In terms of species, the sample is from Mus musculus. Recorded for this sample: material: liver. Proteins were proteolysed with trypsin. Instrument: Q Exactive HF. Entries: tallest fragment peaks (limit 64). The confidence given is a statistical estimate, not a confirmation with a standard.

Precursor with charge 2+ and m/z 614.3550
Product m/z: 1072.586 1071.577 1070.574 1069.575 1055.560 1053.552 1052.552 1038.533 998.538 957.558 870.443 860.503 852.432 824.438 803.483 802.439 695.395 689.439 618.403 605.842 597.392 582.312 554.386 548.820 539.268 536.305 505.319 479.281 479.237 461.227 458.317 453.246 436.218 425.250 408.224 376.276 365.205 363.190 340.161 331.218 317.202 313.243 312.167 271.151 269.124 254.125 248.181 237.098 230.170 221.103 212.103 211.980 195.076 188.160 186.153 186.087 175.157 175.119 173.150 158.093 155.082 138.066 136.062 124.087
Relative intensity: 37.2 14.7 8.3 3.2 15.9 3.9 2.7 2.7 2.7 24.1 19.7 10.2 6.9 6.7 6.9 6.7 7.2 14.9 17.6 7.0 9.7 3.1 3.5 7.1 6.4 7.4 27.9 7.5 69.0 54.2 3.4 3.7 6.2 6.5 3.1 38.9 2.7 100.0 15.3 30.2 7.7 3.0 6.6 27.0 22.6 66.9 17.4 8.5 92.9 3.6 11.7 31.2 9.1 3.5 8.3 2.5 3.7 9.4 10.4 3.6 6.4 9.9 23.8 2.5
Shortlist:
- NRPGNALEK[TMT6plex]: 0.99
Mods: a TMT 6/10/11-plex tag on K9
Molecular formula: C49[13C]4H91N16[15N]O16
Calculated monoisotopic mass: 1226.6934 Da
Cleavages seen: 7 of 8
Protein match: Cytochrome b-c1 complex subunit 1, mitochondrial (Uqcrc1, Q9CZ13)
Measured neutral mass: 1226.695 Da
Residues the ladder does not order: N1-R2
Marked peaks:
230.170 → tag ion
254.125 → b(2)-17
269.124 → internal PGN
271.151 → b(2)
340.161 → internal PGNA
376.276 → y(1)
453.246 → internal PGNAL
479.281 → y(7)^2+
505.319 → y(2)
539.268 → b(5)
548.820 → y(8)-17^2+
605.842 → prec-17^2+
618.403 → y(3)
689.439 → y(4)
803.483 → y(5)
824.438 → a(8)
852.432 → b(8)
860.503 → y(6)
957.558 → y(7)